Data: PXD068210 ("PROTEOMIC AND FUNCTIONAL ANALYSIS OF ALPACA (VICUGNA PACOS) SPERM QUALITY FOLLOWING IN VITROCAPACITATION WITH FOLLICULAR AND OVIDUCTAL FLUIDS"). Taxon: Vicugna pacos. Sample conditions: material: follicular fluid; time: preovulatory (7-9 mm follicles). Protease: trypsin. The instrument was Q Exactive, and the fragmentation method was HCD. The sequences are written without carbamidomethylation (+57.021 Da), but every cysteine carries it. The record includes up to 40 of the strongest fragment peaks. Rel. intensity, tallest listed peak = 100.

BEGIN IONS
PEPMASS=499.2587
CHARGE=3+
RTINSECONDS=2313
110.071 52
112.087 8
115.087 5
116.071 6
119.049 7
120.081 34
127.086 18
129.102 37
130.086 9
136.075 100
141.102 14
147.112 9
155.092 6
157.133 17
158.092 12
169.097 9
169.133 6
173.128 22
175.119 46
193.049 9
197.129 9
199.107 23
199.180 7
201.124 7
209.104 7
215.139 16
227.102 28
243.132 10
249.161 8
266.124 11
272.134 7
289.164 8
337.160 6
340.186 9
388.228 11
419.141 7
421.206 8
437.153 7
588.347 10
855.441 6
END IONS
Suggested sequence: unidentified
Precursor neutral mass: 1494.754 Da